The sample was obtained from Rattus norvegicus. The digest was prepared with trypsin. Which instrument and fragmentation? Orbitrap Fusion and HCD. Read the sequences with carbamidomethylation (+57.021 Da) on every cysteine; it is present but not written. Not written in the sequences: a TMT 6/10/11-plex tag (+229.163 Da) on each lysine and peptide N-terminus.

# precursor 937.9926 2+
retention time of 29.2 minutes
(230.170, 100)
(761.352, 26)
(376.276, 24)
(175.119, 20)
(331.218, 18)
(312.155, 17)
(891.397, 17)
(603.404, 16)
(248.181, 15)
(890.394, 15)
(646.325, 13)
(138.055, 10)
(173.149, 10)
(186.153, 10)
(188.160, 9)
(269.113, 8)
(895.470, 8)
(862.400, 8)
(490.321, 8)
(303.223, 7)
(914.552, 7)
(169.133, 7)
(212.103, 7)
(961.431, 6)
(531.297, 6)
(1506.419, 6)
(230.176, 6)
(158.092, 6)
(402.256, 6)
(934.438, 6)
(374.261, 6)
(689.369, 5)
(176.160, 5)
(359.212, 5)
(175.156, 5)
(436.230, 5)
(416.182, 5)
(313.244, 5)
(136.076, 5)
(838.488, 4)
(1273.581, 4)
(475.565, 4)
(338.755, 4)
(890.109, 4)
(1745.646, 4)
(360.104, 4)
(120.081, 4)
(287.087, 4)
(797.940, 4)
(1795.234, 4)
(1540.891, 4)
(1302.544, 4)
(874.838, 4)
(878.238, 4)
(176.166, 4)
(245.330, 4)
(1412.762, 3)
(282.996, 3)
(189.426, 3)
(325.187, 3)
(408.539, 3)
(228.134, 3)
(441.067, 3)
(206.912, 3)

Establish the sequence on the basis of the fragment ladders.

A neutral mass of 1873.971 Da follows from the precursor at m/z 937.9926 with charge 2+.

y series from the C-terminal end, starting value H2O + H+ (19.018):
y1 376.276: +357.258 = K(+229.16)
y2 490.321: +114.045 = N
y3 603.404: +113.083 = L/I
y? 914.552: +311.148 = a gap, not read here
Beyond the last y ion, up to the whole peptide (MH+): 960.43 = a gap, not read here

b series, read from the N-terminus, beginning at a proton (1.007):
b1 331.218: +330.211 = T with the terminal +229.16
b2 402.256: +71.038 = A
b3 531.297: +129.041 = E
b4 646.325: +115.028 = D
b5 761.352: +115.027 = D
b6 890.394: +129.042 = E
b7 961.431: +71.037 = A

The steps fix TAEDDEA{311.148}LNK, where a mass stands for residues that they leave open. Each L may be isoleucine.

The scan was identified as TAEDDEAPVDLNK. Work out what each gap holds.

PVD weighs 311.148, for the gap of 311.148.
Total: 1873.967 Da calculated, 1873.971 Da from the precursor.

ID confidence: almost certain
Identified fragments: cleaved tag at 230.170; b5 at 761.352; y1 at 376.276; b1 at 331.218; int PVD at 312.155; y3 at 603.404; b6 at 890.394; b4 at 646.325; a6 at 862.400; y2 at 490.321; a1 at 303.223; y6 at 914.552; b7 at 961.431; b3 at 531.297; b2 at 402.256; a2 at 374.261; int EDD at 360.104